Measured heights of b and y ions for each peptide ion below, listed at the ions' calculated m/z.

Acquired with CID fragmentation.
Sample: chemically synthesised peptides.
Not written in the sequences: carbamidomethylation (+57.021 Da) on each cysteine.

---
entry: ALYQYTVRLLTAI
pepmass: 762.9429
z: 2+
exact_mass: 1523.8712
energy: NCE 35
mass: [304.187, 417.271, 476.250, 498.269, 530.355, 554.811, 589.351, 611.353, 639.314, 661.877, 670.882, 686.456, 697.396, 727.424, 740.361, 785.524, 839.430, 886.572, 995.531, 1049.635, 1108.615, 1177.694, 1221.699, 1322.747]
relInt: [227, 91, 91, 136, 91, 318, 136, 455, 182, 864, 136, 227, 1000, 182, 273, 45, 91, 136, 227, 136, 273, 45, 955, 273]
annotation: ["y3", "y4", "b4", "b8(2+)", "y5", "b9(2+)", "y10(2+)", "b10(2+)", "b5", "b11(2+)", "y11(2+)", "y6", "b12(2+)", "y12(2+)", "b6", "y7", "b7", "y8", "b8", "y9", "b9", "y10", "b10", "b11"]

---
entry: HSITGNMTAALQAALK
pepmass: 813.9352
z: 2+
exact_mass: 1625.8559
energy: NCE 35
mass: [260.197, 331.234, 338.182, 393.248, 402.271, 421.695, 439.230, 457.213, 492.732, 496.251, 530.330, 549.274, 566.313, 610.294, 613.303, 643.414, 645.348, 648.822, 684.340, 701.890, 714.451, 740.882, 741.335, 745.406, 785.488, 842.383, 886.536, 913.420, 984.457, 1017.576, 1097.541, 1131.619, 1188.641, 1225.599, 1289.688, 1296.636, 1367.674, 1402.772, 1480.758, 1489.804]
relInt: [85, 119, 153, 34, 271, 102, 136, 85, 51, 34, 220, 85, 34, 203, 17, 254, 68, 559, 169, 153, 339, 68, 491, 220, 644, 119, 508, 186, 339, 390, 271, 186, 508, 169, 1000, 153, 169, 678, 203, 136]
annotation: ["y2", "y3", "b3", "y8(2+)", "y4", "b8(2+)", "b4", "b9(2+)", "b10(2+)", "b5", "y5", "b11(2+)", "y11(2+)", "b6", "b12(2+)", "y6", "y13(2+)", "b13(2+)", "b14(2+)", "y14(2+)", "y7", "b15(2+)", "b7", "y15(2+)", "y8", "b8", "y9", "b9", "b10", "y10", "b11", "y11", "y12", "b12", "y13", "b13", "b14", "y14", "b15", "y15"]

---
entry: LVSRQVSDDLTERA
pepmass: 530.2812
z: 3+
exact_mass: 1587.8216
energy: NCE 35
mass: [213.160, 228.650, 238.627, 246.156, 292.679, 295.169, 300.192, 342.214, 375.199, 385.730, 410.196, 443.243, 453.712, 456.293, 476.246, 500.757, 503.246, 557.299, 567.275, 584.352, 589.330, 607.822, 645.326, 672.344, 683.420, 688.842, 704.357, 738.376, 750.394, 770.452, 819.384, 885.479, 906.416, 1000.506]
relInt: [130, 20, 10, 20, 20, 30, 10, 90, 190, 70, 50, 100, 70, 50, 760, 590, 30, 260, 20, 50, 160, 190, 40, 50, 100, 1000, 120, 130, 40, 50, 210, 30, 100, 70]
annotation: ["b2", "b4(2+)", "y4(2+)", "y2", "b5(2+)", "y5(2+)", "b3", "b6(2+)", "y3", "b7(2+)", "y7(2+)", "b8(2+)", "y8(2+)", "b4", "y4", "b9(2+)", "y9(2+)", "b10(2+)", "y10(2+)", "b5", "y5", "b11(2+)", "y11(2+)", "b12(2+)", "b6", "y12(2+)", "y6", "y13(2+)", "b13(2+)", "b7", "y7", "b8", "y8", "b9"]

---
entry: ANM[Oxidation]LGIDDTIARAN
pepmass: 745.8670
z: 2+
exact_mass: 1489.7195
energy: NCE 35
mass: [333.123, 360.199, 431.236, 438.215, 446.207, 503.228, 544.320, 616.312, 644.322, 645.368, 653.327, 679.840, 710.348, 731.339, 760.395, 846.366, 875.422, 947.414, 988.506, 1045.527, 1060.498, 1131.535, 1158.611, 1287.636]
relInt: [161, 210, 532, 16, 129, 113, 194, 258, 145, 161, 419, 81, 129, 97, 226, 65, 1000, 161, 258, 936, 177, 145, 323, 16]
annotation: ["b3", "y3", "y4", "y8(2+)", "b4", "b5", "y5", "b6", "b12(2+)", "y6", "y12(2+)", "b13(2+)", "y13(2+)", "b7", "y7", "b8", "y8", "b9", "y9", "y10", "b10", "b11", "y11", "b12"]

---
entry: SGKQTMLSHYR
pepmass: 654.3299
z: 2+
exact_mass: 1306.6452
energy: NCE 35
mass: [273.156, 338.182, 373.697, 401.214, 475.241, 485.742, 502.262, 518.256, 562.273, 567.274, 582.303, 610.814, 633.302, 675.357, 746.387, 806.398, 833.419, 907.445, 970.477, 1035.504, 1133.541]
relInt: [98, 164, 16, 246, 295, 49, 66, 49, 623, 49, 524, 148, 197, 623, 213, 492, 98, 1000, 180, 705, 148]
annotation: ["b3", "y2", "b7(2+)", "b4", "y3", "b9(2+)", "b5", "y8(2+)", "y4", "b10(2+)", "y9(2+)", "y10(2+)", "b6", "y5", "b7", "y6", "b8", "y7", "b9", "y8", "b10"]

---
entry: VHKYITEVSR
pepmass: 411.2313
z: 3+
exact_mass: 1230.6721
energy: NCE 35
mass: [175.119, 183.118, 237.135, 245.635, 262.151, 296.158, 321.192, 352.701, 361.219, 365.230, 371.716, 436.237, 485.771, 490.262, 498.280, 528.293, 529.287, 566.809, 591.310, 641.377, 704.394, 742.425, 867.457]
relInt: [44, 15, 279, 44, 147, 132, 191, 29, 500, 29, 309, 176, 73, 500, 1000, 59, 15, 662, 338, 132, 29, 59, 73]
annotation: ["y1", "b3(2+)", "b2", "y4(2+)", "y2", "y5(2+)", "b5(2+)", "y6(2+)", "y3", "b3", "b6(2+)", "b7(2+)", "b8(2+)", "y4", "y8(2+)", "b4", "b9(2+)", "y9(2+)", "y5", "b5", "y6", "b6", "y7"]

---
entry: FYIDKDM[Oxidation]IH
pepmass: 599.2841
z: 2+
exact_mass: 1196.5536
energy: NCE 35
mass: [269.161, 311.139, 330.163, 387.676, 416.196, 424.223, 444.218, 525.750, 531.223, 539.250, 659.318, 667.345, 774.345, 782.372, 887.429, 929.407, 1042.491, 1050.492]
relInt: [83, 806, 56, 28, 167, 83, 722, 500, 306, 222, 417, 56, 833, 167, 1000, 83, 528, 56]
annotation: ["y2", "b2", "y5(2+)", "y6(2+)", "y3", "b3", "y7(2+)", "y8(2+)", "y4", "b4", "y5", "b5", "y6", "b6", "y7", "b7", "b8", "y8"]

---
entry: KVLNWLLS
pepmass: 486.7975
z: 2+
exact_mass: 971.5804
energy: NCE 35
mass: [219.134, 228.171, 332.218, 341.255, 377.734, 434.276, 455.298, 518.297, 632.340, 641.377, 745.424, 754.461, 867.545]
relInt: [206, 29, 88, 118, 323, 1000, 147, 118, 88, 147, 29, 706, 647]
annotation: ["y2", "b2", "y3", "b3", "b6(2+)", "b7(2+)", "b4", "y4", "y5", "b5", "y6", "b6", "b7"]

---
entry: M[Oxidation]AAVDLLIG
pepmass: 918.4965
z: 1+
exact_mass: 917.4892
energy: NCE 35
mass: [389.185, 504.212, 617.296, 629.387, 730.380, 843.464]
relInt: [20, 40, 100, 30, 560, 1000]
annotation: ["b4", "b5", "b6", "y6", "b7", "b8"]

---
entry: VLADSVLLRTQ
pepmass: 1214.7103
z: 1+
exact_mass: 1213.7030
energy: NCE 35
mass: [517.309, 698.408, 729.462, 816.494, 931.521, 967.594, 1068.641]
relInt: [10, 10, 10, 1000, 20, 80, 120]
annotation: ["y4", "b7", "y6", "y7", "y8", "b9", "b10"]